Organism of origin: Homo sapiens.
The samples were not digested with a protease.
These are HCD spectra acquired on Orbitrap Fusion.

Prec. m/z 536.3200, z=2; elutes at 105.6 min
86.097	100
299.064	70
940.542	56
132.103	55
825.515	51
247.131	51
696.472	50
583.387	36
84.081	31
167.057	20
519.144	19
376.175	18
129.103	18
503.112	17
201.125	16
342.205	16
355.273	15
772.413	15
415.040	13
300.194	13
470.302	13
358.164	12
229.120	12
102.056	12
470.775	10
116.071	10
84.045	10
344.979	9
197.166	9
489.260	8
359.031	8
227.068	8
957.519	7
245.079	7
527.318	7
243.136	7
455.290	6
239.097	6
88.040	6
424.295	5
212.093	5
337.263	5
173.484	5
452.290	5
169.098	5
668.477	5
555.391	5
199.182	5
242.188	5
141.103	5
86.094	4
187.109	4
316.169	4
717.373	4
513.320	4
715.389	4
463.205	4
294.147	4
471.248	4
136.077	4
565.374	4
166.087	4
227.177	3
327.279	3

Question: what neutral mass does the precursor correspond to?
M = (m/z − 1.00728) × 2 = 1070.625 Da.

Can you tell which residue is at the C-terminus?
L/I = leucine or isoleucine.

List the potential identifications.
KLLDLIEDL, probability 0.99

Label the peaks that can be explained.
84.045: imm E-H2O | 84.081: imm K-NH3 | 86.097: imm L/I | 88.040: imm D | 102.056: imm E | 132.103: y1 | 199.182: int LL-CO | 227.068: int ED-H2O | 227.177: int LL | 229.120: y2-H2O | 242.188: b2 | 243.136: int IE | 245.079: int ED | 247.131: y2 | 327.279: a3 | 337.263: b3-H2O | 342.205: int LLD | 355.273: b3 | 358.164: y3-H2O | 376.175: y3 | 452.290: b4-H2O | 455.290: int LLDL | 470.302: b4 | 470.775: b8++ | 471.248: y4-H2O | 489.260: y4 | 527.318: precursor-H2O++ | 555.391: a5 | 565.374: b5-H2O | 583.387: b5 | 668.477: a6 | 696.472: b6 | 717.373: y6 | 825.515: b7 | 940.542: b8

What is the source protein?
Kinesin-like protein KIF20B (KIF20B, Q96Q89), residues 575 to 583.